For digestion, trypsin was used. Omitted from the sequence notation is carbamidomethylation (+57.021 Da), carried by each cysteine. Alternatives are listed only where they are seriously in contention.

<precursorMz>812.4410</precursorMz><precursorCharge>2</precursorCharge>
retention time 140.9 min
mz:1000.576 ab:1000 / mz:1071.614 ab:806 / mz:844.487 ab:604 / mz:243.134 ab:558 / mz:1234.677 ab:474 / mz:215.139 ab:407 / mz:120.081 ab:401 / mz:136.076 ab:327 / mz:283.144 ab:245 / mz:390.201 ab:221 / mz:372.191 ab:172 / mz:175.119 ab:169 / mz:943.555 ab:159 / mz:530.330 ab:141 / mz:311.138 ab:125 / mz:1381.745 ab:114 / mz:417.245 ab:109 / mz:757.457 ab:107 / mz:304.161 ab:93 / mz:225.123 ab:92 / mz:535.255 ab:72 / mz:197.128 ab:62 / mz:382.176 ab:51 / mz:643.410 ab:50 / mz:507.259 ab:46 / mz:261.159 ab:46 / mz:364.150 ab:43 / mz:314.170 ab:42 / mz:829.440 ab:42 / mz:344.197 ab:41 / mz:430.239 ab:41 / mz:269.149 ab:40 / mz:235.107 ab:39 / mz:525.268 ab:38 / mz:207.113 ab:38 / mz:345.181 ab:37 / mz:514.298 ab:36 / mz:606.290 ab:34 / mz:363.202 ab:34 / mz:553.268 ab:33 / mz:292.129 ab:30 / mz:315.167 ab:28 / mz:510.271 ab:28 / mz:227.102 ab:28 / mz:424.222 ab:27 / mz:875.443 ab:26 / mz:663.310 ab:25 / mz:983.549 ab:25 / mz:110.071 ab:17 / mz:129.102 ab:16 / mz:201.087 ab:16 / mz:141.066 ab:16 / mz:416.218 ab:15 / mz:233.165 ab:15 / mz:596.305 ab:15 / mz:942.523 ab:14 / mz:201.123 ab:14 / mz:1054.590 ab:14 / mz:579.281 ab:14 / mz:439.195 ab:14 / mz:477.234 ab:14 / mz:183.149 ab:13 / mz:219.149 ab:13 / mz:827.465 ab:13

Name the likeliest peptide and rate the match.
ELFYAGVSNIIIER
How sure: 99%
Alternative assignments: n/a

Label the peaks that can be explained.
  120.081 F immonium
  136.076 Y immonium
  175.119 y(1)
  207.113 int YA-CO
  215.139 a(2)
  225.123 b(2)-H2O
  233.165 int LF-CO
  235.107 int YA
  243.134 b(2)
  261.159 int LF
  283.144 int FY-CO
  292.129 int YAG
  304.161 y(2)
  311.138 int FY
  315.167 int SNI
  372.191 b(3)-H2O
  382.176 int FYA
  390.201 b(3)
  417.245 y(3)
  424.222 int LFY
  439.195 int FYAG
  525.268 a(4)
  530.330 y(4)
  535.255 b(4)-H2O
  553.268 b(4)
  606.290 b(5)-H2O
  643.410 y(5)
  663.310 b(6)-H2O
  757.457 y(6)
  827.465 y(7)-NH3
  844.487 y(7)
  943.555 y(8)
  983.549 y(9)-NH3
  1000.576 y(9)
  1054.590 y(10)-NH3
  1071.614 y(10)
  1234.677 y(11)
  1381.745 y(12)

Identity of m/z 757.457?
m/z 757.457 is due to y(6), that is, the last 6 residues (NIIIER), charge 1+.